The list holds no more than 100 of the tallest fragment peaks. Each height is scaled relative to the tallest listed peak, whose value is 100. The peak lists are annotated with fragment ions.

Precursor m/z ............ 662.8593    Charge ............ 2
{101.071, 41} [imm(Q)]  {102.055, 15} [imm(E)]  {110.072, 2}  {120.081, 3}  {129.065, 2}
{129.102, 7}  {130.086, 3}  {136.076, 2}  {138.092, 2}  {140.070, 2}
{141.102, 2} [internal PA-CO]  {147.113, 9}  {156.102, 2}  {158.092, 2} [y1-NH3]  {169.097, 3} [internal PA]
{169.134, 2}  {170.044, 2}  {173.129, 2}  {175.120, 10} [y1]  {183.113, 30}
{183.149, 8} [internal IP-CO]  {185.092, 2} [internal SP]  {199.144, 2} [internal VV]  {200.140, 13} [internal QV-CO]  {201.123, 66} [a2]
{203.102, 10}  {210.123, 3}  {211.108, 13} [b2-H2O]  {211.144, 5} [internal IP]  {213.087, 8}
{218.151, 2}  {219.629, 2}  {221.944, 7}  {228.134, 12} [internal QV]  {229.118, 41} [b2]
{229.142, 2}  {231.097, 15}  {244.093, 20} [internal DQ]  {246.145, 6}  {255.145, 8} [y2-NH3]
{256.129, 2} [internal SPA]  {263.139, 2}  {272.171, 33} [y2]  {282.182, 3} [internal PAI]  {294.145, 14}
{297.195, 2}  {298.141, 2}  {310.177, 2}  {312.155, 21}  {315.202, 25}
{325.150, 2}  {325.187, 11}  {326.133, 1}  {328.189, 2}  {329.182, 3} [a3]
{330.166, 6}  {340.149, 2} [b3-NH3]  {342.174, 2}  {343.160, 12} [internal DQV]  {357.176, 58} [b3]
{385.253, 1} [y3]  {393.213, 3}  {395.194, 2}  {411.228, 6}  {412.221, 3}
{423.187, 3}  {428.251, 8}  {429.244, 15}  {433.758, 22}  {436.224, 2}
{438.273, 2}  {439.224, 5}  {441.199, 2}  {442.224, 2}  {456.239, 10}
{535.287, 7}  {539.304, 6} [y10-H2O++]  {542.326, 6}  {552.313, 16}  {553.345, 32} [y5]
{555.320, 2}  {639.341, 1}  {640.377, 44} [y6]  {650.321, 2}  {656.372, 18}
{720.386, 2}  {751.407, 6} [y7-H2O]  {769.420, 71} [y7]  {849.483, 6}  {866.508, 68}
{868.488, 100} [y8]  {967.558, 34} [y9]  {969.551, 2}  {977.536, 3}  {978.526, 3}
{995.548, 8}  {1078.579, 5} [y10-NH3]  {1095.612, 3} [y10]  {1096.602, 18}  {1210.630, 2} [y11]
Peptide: LDQVVESPAIPR isolated at M+1
Match probability: 90%
Other contenders: none in contention
Molecular formula: C58H98N16O19
Share of listed intensity explained: 60%
Bonds covered: 10 of 11
Precursor neutral mass: 1323.704 Da (M+1 peak)
Stretches of unproven order: P8-A9
Likely also present: EVTEPLNLNPAK (2+), giving 147.11 y1, 218.15 y2, 315.20 y3, 330.17 b3, 429.24 y4, 542.33 y5, 656.37 y6, 866.51 y8, 995.55 y9, 1096.60 y10

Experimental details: Sample from Homo sapiens. Sample details: material: liver tissue; method: LC-MS/MS, Q Exactive HF. Digested with trypsin. Note that fragmentation was by HCD.